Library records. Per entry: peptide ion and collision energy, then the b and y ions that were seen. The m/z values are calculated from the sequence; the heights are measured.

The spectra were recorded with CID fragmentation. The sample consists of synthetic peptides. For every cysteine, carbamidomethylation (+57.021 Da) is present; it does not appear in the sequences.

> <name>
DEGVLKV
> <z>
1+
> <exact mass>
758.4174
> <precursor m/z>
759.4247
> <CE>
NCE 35
245.077: 0.17 "b2"
246.181: 0.24 "y2"
302.098: 0.48 "b3"
359.265: 0.43 "y3"
401.167: 0.82 "b4"
458.334: 0.04 "y4"
514.251: 0.63 "b5"
515.355: 0.46 "y5"
642.346: 0.24 "b6"
644.398: 1.00 "y6"

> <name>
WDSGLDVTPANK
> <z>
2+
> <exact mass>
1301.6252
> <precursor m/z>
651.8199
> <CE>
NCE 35
261.156: 0.04 "y2"
302.114: 0.19 "b2"
332.193: 0.02 "y3"
372.698: 0.05 "y7²⁺"
389.146: 0.08 "b3"
429.246: 1.00 "y4"
446.167: 0.02 "b4"
501.267: 0.03 "y10²⁺"
530.293: 0.75 "y5"
559.251: 0.25 "b5"
629.362: 0.39 "y6"
674.278: 0.13 "b6"
744.389: 0.62 "y7"
773.346: 0.34 "b7"
857.473: 0.24 "y8"
874.394: 0.43 "b8"
914.494: 0.19 "y9"
1001.526: 0.69 "y10"
1042.484: 0.03 "b10"
1116.553: 0.08 "y11"
1156.527: 0.03 "b11"

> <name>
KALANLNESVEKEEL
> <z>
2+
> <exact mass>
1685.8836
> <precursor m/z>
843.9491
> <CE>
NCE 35
313.223: 0.04 "b3"
384.261: 0.10 "b4"
390.187: 0.02 "y3"
427.740: 0.01 "b8²⁺"
471.256: 0.02 "b9²⁺"
481.737: 0.12 "y8²⁺"
498.303: 0.07 "b5"
518.282: 0.25 "y4"
585.312: 0.02 "b11²⁺"
595.301: 0.02 "y10²⁺"
611.388: 0.15 "b6"
647.325: 0.23 "y5"
649.359: 0.08 "b12²⁺"
652.322: 0.01 "y11²⁺"
687.841: 0.02 "y12²⁺"
713.880: 0.98 "b13²⁺"
725.430: 0.09 "b7"
744.383: 0.02 "y13²⁺"
746.393: 0.08 "y6"
778.402: 1.00 "b14²⁺"
779.902: 0.07 "y14²⁺"
833.425: 0.14 "y7"
854.473: 0.17 "b8"
941.505: 0.14 "b9"
962.468: 0.08 "y8"
1040.573: 0.55 "b10"
1076.511: 0.23 "y9"
1169.616: 0.81 "b11"
1189.595: 0.10 "y10"
1297.711: 0.22 "b12"
1303.638: 0.15 "y11"
1374.675: 0.14 "y12"
1426.754: 0.02 "b13"
1487.759: 0.09 "y13"
1558.796: 0.10 "y14"

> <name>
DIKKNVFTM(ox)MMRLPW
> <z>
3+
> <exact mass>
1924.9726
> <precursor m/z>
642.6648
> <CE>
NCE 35
205.097: 0.06 "y1"
229.118: 0.02 "b2"
302.150: 0.29 "y2"
351.691: 0.02 "y5²⁺"
415.234: 0.06 "y3"
417.212: 0.02 "y6²⁺"
423.248: 0.02 "b7²⁺"
473.771: 0.02 "b8²⁺"
485.308: 0.02 "b4"
490.729: 0.05 "y7²⁺"
541.253: 0.13 "y8²⁺"
547.289: 0.04 "b9²⁺"
571.335: 0.13 "y4"
599.351: 0.06 "b5"
612.809: 0.03 "b10²⁺"
614.787: 0.22 "y9²⁺"
664.322: 0.01 "y10²⁺"
678.330: 0.03 "b11²⁺"
698.420: 0.08 "b6"
702.376: 0.27 "y5"
756.380: 0.16 "b12²⁺"
785.391: 0.19 "y12²⁺"
812.922: 1.00 "b13²⁺"
833.416: 0.28 "y6"
845.488: 0.07 "b7"
849.438: 0.37 "y13²⁺"
861.449: 0.10 "b14²⁺"
946.536: 0.04 "b8"
980.451: 0.11 "y7"
1081.499: 0.15 "y8"

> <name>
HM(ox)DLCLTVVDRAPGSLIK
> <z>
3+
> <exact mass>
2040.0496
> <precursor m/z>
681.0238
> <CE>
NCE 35
260.197: 0.05 "y2"
285.102: 0.05 "b2"
421.266: 0.35 "y8²⁺"
528.314: 0.05 "y10²⁺"
614.387: 0.25 "y6"
628.372: 0.10 "y12²⁺"
673.243: 0.10 "b5"
714.342: 0.10 "b12²⁺"
764.929: 0.15 "y14²⁺"
821.471: 0.30 "y15²⁺"
834.895: 0.25 "b15²⁺"
841.525: 0.05 "y8"
878.985: 1.00 "y16²⁺"
891.437: 0.65 "b16²⁺"
947.979: 0.50 "b17²⁺"
952.503: 0.85 "y17²⁺"
956.552: 0.10 "y9"
1200.539: 0.10 "b10"

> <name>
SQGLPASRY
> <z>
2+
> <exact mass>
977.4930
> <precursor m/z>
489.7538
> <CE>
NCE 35
216.098: 0.12 "b2"
273.119: 0.14 "b3"
386.203: 0.42 "b4"
399.217: 0.05 "b8²⁺"
425.214: 0.01 "y3"
593.304: 1.00 "y5"
706.388: 0.02 "y6"
763.410: 0.23 "y7"

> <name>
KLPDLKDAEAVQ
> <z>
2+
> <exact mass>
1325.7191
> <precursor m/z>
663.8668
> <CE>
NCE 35
242.186: 0.16 "b2"
246.145: 0.08 "y2"
317.182: 0.02 "y3"
437.237: 0.02 "y8²⁺"
441.258: 0.02 "b8²⁺"
446.225: 0.02 "y4"
454.266: 0.16 "b4"
505.779: 0.03 "b9²⁺"
517.262: 0.06 "y5"
541.298: 0.11 "b10²⁺"
543.277: 0.22 "y10²⁺"
567.350: 0.13 "b5"
590.832: 0.84 "b11²⁺"
599.819: 0.24 "y11²⁺"
632.289: 0.12 "y6"
695.445: 0.08 "b6"
760.384: 0.06 "y7"
810.472: 0.10 "b7"
873.468: 0.25 "y8"
881.509: 0.06 "b8"
988.495: 0.03 "y9"
1010.552: 0.11 "b9"
1081.589: 0.19 "b10"
1085.547: 1.00 "y10"
1180.657: 0.50 "b11"
1198.631: 0.11 "y11"

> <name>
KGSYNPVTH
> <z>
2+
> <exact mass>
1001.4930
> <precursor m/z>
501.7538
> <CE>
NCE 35
156.077: 0.46 "y1"
186.124: 0.03 "b2"
257.124: 0.53 "y2"
324.161: 0.02 "b6²⁺"
356.193: 0.03 "y3"
365.680: 0.01 "y6²⁺"
373.695: 0.02 "b7²⁺"
409.196: 0.01 "y7²⁺"
424.219: 0.08 "b8²⁺"
436.219: 0.07 "b4"
437.706: 0.02 "y8²⁺"
453.246: 0.39 "y4"
550.262: 0.14 "b5"
567.289: 0.10 "y5"
647.315: 0.01 "b6"
730.352: 0.10 "y6"
746.383: 0.71 "b7"
817.384: 0.10 "y7"
847.431: 1.00 "b8"
874.405: 0.63 "y8"

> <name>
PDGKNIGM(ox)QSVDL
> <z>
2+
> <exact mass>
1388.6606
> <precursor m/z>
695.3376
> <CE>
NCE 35
213.087: 0.02 "b2"
247.129: 0.04 "y2"
270.108: 0.01 "b3"
346.197: 0.01 "y3"
398.203: 0.06 "b4"
415.197: 0.01 "b8²⁺"
433.229: 0.02 "y4"
479.227: 0.05 "b9²⁺"
512.246: 0.04 "b5"
522.743: 0.05 "b10²⁺"
561.288: 0.06 "y5"
572.277: 0.16 "b11²⁺"
589.298: 0.05 "y11²⁺"
625.330: 0.26 "b6"
629.790: 1.00 "b12²⁺"
646.811: 0.05 "y12²⁺"
682.352: 0.04 "b7"
708.323: 0.01 "y6"
765.345: 0.12 "y7"
829.387: 0.11 "b8"
878.429: 0.04 "y8"
957.446: 0.10 "b9"
992.472: 0.04 "y9"
1044.478: 0.05 "b10"
1143.546: 0.03 "b11"
1177.588: 0.07 "y11"
1292.615: 0.01 "y12"

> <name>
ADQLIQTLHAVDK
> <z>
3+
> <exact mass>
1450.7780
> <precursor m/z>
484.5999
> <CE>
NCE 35
187.071: 0.09 "b2"
262.140: 0.01 "y2"
285.156: 0.02 "y5²⁺"
315.130: 0.11 "b3"
341.698: 0.03 "y6²⁺"
361.208: 0.01 "y3"
392.222: 0.10 "y7²⁺"
428.214: 0.19 "b4"
432.245: 0.03 "y4"
456.251: 0.54 "y8²⁺"
512.793: 1.00 "y9²⁺"
541.298: 0.09 "b5"
569.304: 0.77 "y5"
595.830: 0.01 "b11²⁺"
633.364: 0.48 "y11²⁺"
653.344: 0.02 "b12²⁺"
669.357: 0.03 "b6"
682.388: 0.06 "y6"
690.878: 0.17 "y12²⁺"
770.404: 0.02 "b7"
783.436: 0.03 "y7"
911.495: 0.01 "y8"

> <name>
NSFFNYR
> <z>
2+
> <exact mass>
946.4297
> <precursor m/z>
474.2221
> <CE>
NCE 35
175.119: 0.03 "y1"
202.082: 0.28 "b2"
338.182: 0.06 "y2"
349.151: 0.47 "b3"
373.685: 0.07 "y5²⁺"
417.201: 0.12 "y6²⁺"
452.225: 0.21 "y3"
496.219: 0.06 "b4"
599.294: 1.00 "y4"
610.262: 0.02 "b5"
746.362: 0.94 "y5"
833.394: 0.05 "y6"

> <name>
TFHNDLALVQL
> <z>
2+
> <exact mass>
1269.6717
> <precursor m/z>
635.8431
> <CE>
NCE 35
260.160: 0.34 "y2"
359.229: 0.21 "y3"
386.182: 0.02 "b3"
456.732: 0.12 "b8²⁺"
472.313: 0.17 "y4"
500.225: 0.02 "b4"
506.267: 0.52 "b9²⁺"
511.785: 0.07 "y9²⁺"
543.350: 0.09 "y5"
570.296: 0.79 "b10²⁺"
615.252: 0.04 "b5"
656.434: 0.02 "y6"
728.336: 0.09 "b6"
799.373: 0.29 "b7"
885.504: 0.02 "y8"
912.457: 0.65 "b8"
1011.526: 1.00 "b9"
1139.584: 0.02 "b10"

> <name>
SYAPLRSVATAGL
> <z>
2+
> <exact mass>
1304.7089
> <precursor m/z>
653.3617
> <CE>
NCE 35
189.123: 0.04 "y2"
251.103: 0.17 "b2"
260.160: 0.20 "y3"
322.140: 0.24 "b3"
361.208: 0.28 "y4"
388.208: 0.01 "b7²⁺"
419.193: 0.03 "b4"
432.245: 0.32 "y5"
437.743: 0.03 "b8²⁺"
444.269: 0.03 "y9²⁺"
473.261: 0.08 "b9²⁺"
492.795: 0.71 "y10²⁺"
523.785: 0.17 "b10²⁺"
528.314: 1.00 "y11²⁺"
531.314: 0.11 "y6"
532.277: 0.11 "b5"
559.304: 0.68 "b11²⁺"
587.814: 0.92 "b12²⁺"
609.846: 0.08 "y12²⁺"
618.346: 0.15 "y7"
688.378: 0.17 "b6"
774.447: 0.11 "y8"
775.410: 0.15 "b7"
874.478: 0.71 "b8"
887.531: 0.04 "y9"
945.515: 0.88 "b9"
984.584: 0.80 "y10"
1046.563: 0.75 "b10"
1055.621: 0.24 "y11"
1117.600: 0.25 "b11"
1174.621: 0.06 "b12"

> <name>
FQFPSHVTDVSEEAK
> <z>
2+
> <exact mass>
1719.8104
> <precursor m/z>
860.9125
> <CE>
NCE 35
276.134: 0.18 "b2"
347.193: 0.04 "y3"
422.211: 0.01 "b7²⁺"
423.203: 0.11 "b3"
472.735: 0.02 "b8²⁺"
476.235: 0.03 "y4"
520.255: 0.02 "b4"
530.248: 0.02 "b9²⁺"
557.772: 0.04 "y10²⁺"
563.267: 0.13 "y5"
601.288: 0.08 "y11²⁺"
607.287: 0.02 "b5"
623.299: 0.02 "b11²⁺"
649.815: 0.32 "y12²⁺"
662.336: 0.32 "y6"
687.820: 0.11 "b12²⁺"
723.349: 1.00 "y13²⁺"
744.346: 0.19 "b6"
752.341: 0.09 "b13²⁺"
777.362: 0.08 "y7"
787.860: 0.09 "b14²⁺"
843.415: 1.00 "b7"
878.410: 0.27 "y8"
944.462: 0.06 "b8"
977.479: 0.18 "y9"
1059.489: 0.25 "b9"
1114.537: 0.15 "y10"
1158.558: 0.14 "b10"
1201.570: 0.11 "y11"
1245.590: 0.02 "b11"
1298.622: 0.77 "y12"
1374.632: 0.07 "b12"
1445.691: 0.20 "y13"
1503.675: 0.11 "b13"
1574.712: 0.07 "b14"